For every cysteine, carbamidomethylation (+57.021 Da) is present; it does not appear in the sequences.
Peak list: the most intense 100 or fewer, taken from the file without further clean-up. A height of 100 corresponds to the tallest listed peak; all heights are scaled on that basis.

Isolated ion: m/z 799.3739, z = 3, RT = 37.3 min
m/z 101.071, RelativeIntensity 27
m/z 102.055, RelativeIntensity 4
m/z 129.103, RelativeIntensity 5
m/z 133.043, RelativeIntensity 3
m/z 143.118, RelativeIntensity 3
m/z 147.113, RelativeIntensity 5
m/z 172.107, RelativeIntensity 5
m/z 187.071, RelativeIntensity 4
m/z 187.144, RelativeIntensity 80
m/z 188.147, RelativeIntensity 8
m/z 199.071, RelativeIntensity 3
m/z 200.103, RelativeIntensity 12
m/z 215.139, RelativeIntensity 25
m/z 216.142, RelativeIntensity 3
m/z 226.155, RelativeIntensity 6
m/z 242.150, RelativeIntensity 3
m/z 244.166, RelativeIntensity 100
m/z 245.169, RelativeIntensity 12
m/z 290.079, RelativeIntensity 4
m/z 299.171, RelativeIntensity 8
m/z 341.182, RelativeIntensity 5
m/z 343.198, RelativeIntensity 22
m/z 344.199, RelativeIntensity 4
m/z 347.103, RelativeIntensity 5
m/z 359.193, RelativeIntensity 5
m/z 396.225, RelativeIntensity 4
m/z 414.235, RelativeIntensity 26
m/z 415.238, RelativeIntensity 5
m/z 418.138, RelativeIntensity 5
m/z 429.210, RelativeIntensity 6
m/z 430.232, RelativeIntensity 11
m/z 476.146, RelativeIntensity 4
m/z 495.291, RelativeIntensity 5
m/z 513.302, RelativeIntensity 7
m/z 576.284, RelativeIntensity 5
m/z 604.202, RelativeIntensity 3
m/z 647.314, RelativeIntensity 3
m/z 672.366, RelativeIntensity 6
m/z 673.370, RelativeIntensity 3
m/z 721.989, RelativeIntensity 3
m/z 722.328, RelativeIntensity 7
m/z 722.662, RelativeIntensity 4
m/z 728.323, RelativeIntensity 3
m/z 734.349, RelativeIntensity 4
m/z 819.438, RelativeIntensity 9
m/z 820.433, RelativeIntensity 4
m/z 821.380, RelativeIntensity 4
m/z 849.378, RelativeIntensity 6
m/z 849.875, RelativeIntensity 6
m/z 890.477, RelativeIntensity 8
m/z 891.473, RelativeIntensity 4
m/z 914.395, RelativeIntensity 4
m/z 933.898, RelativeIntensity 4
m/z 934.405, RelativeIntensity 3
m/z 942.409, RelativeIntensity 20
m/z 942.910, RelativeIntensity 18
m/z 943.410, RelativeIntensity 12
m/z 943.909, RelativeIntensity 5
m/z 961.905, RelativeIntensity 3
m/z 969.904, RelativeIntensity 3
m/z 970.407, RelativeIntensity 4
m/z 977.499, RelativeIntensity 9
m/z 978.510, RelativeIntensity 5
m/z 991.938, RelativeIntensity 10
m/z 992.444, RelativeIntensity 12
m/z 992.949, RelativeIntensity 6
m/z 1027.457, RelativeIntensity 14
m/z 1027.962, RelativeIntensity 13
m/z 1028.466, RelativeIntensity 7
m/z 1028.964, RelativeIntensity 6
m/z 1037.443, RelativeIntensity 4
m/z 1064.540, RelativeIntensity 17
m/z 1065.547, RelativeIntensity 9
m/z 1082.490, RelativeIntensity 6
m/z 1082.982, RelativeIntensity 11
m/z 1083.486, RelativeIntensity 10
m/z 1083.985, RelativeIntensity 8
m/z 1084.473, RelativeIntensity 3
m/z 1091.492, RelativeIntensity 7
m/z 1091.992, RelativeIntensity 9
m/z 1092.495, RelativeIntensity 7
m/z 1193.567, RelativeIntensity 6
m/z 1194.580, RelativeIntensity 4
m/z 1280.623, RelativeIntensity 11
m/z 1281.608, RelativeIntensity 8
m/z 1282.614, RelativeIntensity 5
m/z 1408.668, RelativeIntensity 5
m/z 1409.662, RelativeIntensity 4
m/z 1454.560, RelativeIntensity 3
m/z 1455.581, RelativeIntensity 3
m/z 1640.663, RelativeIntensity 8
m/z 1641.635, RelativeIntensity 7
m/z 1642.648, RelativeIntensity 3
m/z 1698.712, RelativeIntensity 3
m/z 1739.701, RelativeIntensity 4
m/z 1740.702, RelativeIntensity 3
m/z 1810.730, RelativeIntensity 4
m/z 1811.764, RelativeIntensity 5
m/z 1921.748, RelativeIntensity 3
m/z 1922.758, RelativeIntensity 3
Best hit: TIQAVGECEQ(+0.98)SESSAFKADPKI (fairly confident, 90%)
Mods: deamidation on Q10
Formula: C101H162N26O39S
Calculated monoisotopic mass: 2395.1213 Da
Share of listed intensity explained: 48%
Protein match: Coiled-coil domain-containing protein 77 (CCDC77, Q9BR77)
Residues: 177-198
Species: Homo sapiens
Labelled peaks: 187.14 is a2, 414.24 is b4, 215.14 is b2, 343.20 is b3, 942.41 is y17²⁺, 942.91 is y17²⁺ iso1, 1027.46 is y19²⁺, 1027.96 is y19²⁺ iso1, 992.44 is y18²⁺ iso1, 943.41 is y17²⁺ iso2, 1082.98 is y20-NH3²⁺, 991.94 is y18²⁺, 1083.49 is y20-NH3²⁺ iso1, 1091.99 is y20²⁺ iso1, 188.15 is a2 iso1, 1083.99 is y20-NH3²⁺ iso2, 1091.49 is y20²⁺, 513.30 is b5, 1092.50 is y20²⁺ iso2, 1028.47 is y19²⁺ iso2, 1082.49 is y20-H2O²⁺, 1028.96 is y19²⁺ iso3, 849.88 is y15²⁺ iso1, 992.95 is y18²⁺ iso2, 849.38 is y15²⁺, 495.29 is b5-H2O, 943.91 is y17²⁺ iso3, 1408.67 is y13, 415.24 is b4 iso1, 1409.66 is y13 iso1, 344.20 is b3 iso1, 970.41 is b9-H2O, 396.23 is b4-H2O, 933.90 is y17-NH3²⁺, 102.06 is E immonium, 934.41 is y17-NH3²⁺ iso1, 216.14 is b2 iso1

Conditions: The biological source of the sample is Homo sapiens. This is a methods study that refines preparation of the anti-K-GG (di-glycine remnant) antibody for routine enrichment and quantification of ubiquitination sites. Triple-SILAC Jurkat cells were left untreated or treated with the proteasome inhibitor MG132 or the deubiquitinase inhibitor PR-619, K-GG enriched and fractionated by basic reversed-phase chromatography. Separate runs titrate the protein input amount and the amount of crosslinked antibody. Sample details: strain: Jurkat; extract: K-GG peptide immunoprecipitation; method: SILAC triple labelling (light/medium/heavy), basic reversed-phase fractionation; fraction: basic reversed-phase fraction 2. Precursors were fragmented using HCD.